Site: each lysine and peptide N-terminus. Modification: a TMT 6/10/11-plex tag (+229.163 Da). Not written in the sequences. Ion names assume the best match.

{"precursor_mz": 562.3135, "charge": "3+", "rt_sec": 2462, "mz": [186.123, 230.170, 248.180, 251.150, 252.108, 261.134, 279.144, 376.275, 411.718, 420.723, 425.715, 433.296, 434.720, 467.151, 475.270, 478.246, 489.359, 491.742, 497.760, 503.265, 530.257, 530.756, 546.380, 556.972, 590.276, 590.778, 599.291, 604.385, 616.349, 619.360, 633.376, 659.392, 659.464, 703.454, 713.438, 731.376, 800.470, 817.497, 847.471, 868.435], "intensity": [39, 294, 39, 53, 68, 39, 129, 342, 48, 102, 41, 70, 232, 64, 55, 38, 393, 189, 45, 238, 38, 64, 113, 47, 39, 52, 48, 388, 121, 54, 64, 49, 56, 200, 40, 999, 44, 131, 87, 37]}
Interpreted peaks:
y1 +K	376.275
y2 +L	489.359
y3 +D	604.385
y4 +V	703.454
y5 +N	817.497
b3 +GSE	503.265
b4 +L	616.349
b5 +D	731.376
b6 +H	868.435
b6^2+	434.720
b7^2+ +N	491.742
y5-NH3	800.470
b6-H2O^2+	425.715
b9-NH3^2+	590.276
a3	475.270
HN internal	252.108
whole tag	230.170
b9-NH3^2+ iso1	590.778
Peptide: GSELDHNVDLK
Probability correct: 99%
Molecular formula: C67[13C]8H123N17[15N]2O24 | Monoisotopic mass: 1683.9197 Da | Intensity explained: 74% | Cleavages seen: 8 of 10 | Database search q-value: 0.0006 | Protein: Fumarylacetoacetase (Faa, Q9VZI8) | Residues: 90-100

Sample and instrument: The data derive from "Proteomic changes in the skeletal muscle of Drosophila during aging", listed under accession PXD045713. Material from Drosophila melanogaster was analysed. Sample conditions: run type: fraction series; strain: w1118; material: thorax (skeletal muscle), male; mixed conditions: age 1 week and 8 weeks; fraction: 3. The proteins were cleaved with trypsin. These are HCD spectra acquired on Orbitrap Fusion.